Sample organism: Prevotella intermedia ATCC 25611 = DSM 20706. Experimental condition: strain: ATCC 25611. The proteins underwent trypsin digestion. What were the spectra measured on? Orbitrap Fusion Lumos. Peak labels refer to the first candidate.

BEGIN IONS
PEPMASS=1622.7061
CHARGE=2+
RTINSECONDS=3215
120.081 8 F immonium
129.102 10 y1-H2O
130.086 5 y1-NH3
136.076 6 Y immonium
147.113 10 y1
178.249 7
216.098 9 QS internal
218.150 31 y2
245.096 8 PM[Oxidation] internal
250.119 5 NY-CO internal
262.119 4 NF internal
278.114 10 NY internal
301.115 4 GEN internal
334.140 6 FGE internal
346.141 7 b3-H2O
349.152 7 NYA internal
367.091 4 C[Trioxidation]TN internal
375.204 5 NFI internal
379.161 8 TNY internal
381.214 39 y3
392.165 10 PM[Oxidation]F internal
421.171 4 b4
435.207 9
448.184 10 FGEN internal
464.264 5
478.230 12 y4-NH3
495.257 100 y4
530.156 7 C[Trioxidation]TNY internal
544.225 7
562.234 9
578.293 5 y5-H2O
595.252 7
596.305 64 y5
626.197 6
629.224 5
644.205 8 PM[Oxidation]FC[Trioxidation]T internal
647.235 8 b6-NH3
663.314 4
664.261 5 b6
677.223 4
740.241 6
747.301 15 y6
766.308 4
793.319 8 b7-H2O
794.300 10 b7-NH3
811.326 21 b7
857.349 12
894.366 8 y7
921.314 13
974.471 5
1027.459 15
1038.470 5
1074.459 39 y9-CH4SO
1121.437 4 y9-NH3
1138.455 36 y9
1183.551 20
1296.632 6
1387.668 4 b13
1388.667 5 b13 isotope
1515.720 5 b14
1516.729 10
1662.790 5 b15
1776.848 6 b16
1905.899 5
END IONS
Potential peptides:
1) DTFGENFIGVGIHQFNQSDPM[Oxidation]FC[Trioxidation]TNYAK	good
Modifications: oxidation on M21 and trioxidation on C23
Molecular formula: C142H202N36O48S2
Theoretical neutral mass: 3243.3914 Da
Precursor mass error: +1.9 ppm
Explained intensity: 78%
Bonds covered: 15 of 27
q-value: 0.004
Precursor neutral mass: 3243.398 Da